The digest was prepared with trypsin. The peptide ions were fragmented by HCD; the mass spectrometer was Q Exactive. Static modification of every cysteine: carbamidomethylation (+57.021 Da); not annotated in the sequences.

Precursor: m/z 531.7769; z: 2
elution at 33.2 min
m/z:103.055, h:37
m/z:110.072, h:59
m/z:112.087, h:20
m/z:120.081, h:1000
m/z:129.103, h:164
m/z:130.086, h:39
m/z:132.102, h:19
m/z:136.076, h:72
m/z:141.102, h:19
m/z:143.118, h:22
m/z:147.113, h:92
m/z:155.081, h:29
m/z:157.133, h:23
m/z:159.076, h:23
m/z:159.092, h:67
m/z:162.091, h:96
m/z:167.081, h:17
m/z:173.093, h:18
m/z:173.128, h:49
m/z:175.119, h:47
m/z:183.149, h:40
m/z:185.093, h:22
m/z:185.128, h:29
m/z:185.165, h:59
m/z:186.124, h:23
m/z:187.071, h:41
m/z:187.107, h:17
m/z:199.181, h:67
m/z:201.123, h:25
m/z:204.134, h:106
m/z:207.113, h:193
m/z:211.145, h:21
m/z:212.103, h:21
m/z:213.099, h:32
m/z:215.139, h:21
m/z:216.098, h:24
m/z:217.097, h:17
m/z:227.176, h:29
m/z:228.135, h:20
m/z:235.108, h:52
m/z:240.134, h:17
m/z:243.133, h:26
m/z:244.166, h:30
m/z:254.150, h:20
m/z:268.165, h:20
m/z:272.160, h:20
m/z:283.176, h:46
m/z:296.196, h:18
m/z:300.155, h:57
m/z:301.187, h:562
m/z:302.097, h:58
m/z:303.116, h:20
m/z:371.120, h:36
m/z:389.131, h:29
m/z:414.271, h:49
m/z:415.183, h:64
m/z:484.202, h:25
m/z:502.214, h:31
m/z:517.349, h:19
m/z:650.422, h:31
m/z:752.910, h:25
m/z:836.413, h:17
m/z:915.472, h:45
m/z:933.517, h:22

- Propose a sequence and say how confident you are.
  {"FSDGELLPGK": 0.99}

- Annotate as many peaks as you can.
  120.081 = immonium F, 129.103 = y1-H2O, 130.086 = y1-NH3, 147.113 = y1, 155.081 = PG internal, 159.076 = GE-CO internal, 183.149 = LP-CO internal, 186.124 = y2-H2O, 187.071 = GE internal, 187.107 = y2-NH3, 199.181 = LL-CO internal, 204.134 = y2, 207.113 = a2, 211.145 = LP internal, 215.139 = EL-CO internal, 217.097 = b2-H2O, 227.176 = LL internal, 235.108 = b2, 243.133 = EL internal, 268.165 = LPG internal, 283.176 = y3-H2O, 300.155 = GEL internal, 301.187 = y3, 302.097 = DGE internal, 389.131 = SDGE internal, 414.271 = y4, 415.183 = DGEL internal, 915.472 = y9

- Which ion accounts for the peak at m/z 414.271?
  The peak at m/z 414.271 comes from y4, that is, the last 4 residues (LPGK), charge 1+.

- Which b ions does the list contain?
  b2.